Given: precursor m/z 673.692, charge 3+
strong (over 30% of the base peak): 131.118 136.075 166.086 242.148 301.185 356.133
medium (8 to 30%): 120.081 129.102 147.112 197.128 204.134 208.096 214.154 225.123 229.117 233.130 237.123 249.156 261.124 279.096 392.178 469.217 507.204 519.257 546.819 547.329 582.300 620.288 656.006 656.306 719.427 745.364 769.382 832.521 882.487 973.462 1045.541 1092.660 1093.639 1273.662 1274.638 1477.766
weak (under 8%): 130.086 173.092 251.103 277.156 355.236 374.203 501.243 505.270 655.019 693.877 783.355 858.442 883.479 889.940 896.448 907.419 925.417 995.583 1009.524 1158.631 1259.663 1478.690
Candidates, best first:
#1 LQLDYLDLYLIHW(+31.99)PGK [good]
PTMs: dioxidation on W13
Formula: C97H143N21O26
Monoisotopic mass: 2018.0513 Da
Intensity explained: 57%
From protein: Glyoxal reductase (yvgN, O32210)
Location: 101-116
Organism: Bacillus subtilis
Neutral mass: 2018.054 Da
Peak identities:
129.102: y1-H2O
130.086: y1-NH3
136.075: immonium Y
147.112: y1
204.134: y2
214.154: a2
225.123: b2-NH3
229.117: int LD
242.148: b2
251.103: int DY-CO
277.156: int YL
279.096: int DY
301.185: y3
355.236: b3
356.133: int HW(+31.99)
392.178: int LDY
469.217: int IHW(+31.99)
501.243: y4-H2O
507.204: int DYLD
519.257: y4
582.300: int LIHW(+31.99)
656.306: y5
693.877: y11²⁺
882.487: y7
1045.541: y8
1158.631: y9
1273.662: y10

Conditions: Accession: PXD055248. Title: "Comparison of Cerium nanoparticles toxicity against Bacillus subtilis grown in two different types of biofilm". The analysed material came from Bacillus subtilis. Sample details: strain: NCIB3610. The digest was prepared with trypsin. Instrument | Q Exactive.